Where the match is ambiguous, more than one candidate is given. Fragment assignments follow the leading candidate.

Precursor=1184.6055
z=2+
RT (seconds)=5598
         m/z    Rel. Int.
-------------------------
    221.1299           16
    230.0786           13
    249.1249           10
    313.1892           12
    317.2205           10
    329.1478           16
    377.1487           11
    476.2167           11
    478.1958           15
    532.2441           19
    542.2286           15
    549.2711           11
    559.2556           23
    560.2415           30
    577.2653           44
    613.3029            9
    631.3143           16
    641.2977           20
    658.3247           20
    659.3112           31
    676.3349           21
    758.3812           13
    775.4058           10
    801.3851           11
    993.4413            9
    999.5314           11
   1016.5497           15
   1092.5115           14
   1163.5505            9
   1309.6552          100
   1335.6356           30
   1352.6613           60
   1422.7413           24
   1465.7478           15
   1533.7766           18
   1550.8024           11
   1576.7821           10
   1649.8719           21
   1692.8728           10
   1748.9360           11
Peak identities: 1352.6613: y11, 577.2653: b5, 659.3112: b6-NH3, 560.2415: b5-NH3, 1335.6356: y11-NH3, 559.2556: b5-H2O, 676.3349: b6, 658.3247: b6-H2O, 329.1478: int DNV, 221.1299: a2, 478.1958: b4, 1465.7478: y12, 1016.5497: b9, 758.3812: b7-NH3, 230.0786: int DN, 313.1892: int NVV, 549.2711: a5, 476.2167: int FDNV, 377.1487: int FDN, 1692.8728: y14, 775.4058: b7, 1576.7821: y13-NH3, 317.2205: y3, 249.1249: b2
ID: TFDNVVVQLPETDC(cam)YK(carb)VVAK
ID confidence: 35%
Runners-up: none found
Neutral mass: 2367.196 Da

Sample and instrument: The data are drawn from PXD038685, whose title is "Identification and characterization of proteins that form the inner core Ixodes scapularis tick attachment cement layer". The study covers Ixodes scapularis and Oryctolagus cuniculus. The peptides result from digestion with trypsin. Note that the instrument was Q Exactive HF.